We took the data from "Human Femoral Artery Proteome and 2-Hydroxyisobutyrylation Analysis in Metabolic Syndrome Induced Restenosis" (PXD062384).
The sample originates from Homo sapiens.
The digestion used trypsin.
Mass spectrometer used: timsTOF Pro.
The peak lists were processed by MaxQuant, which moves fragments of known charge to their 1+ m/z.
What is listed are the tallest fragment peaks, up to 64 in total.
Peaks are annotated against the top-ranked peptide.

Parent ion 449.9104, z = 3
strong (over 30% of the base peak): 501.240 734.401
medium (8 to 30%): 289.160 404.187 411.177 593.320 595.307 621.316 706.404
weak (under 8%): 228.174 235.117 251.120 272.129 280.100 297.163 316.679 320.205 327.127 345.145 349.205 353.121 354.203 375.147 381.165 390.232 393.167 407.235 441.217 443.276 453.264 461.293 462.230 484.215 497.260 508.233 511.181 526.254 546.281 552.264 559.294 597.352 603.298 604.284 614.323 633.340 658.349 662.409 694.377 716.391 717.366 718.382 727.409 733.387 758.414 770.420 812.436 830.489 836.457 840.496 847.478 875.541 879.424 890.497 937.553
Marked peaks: 289.160 [y2+], 404.187 [y3+], 501.240 [y4+], 251.120 [y4++], 614.323 [y5+], 727.409 [y6+], 840.496 [y7+], 937.553 [y8+], 411.177 [b3+], 508.233 [b4+], 621.316 [b5+], 734.401 [b6+], 847.478 [b7+], 484.215 [y4-NH3+], 393.167 [b3-H2O+], 603.298 [b5-H2O+], 716.391 [b6-H2O+], 593.320 [a5+], 706.404 [a6+], 235.117 [internal-HP], 327.127 [internal-PDN]
Leading candidate: WSHPLLIPDNR
Certainty: high
Modifications: none
Molecular formula: C62H94N18O16
Theoretical neutral mass: 1346.7095 Da
Precursor mass error: -0.1 ppm
Bond coverage: 7 of 10
Measured neutral mass: 1346.709 Da
Specificity: one end was not made by the enzyme
Stretches of unproven order: W1-H3, N10-R11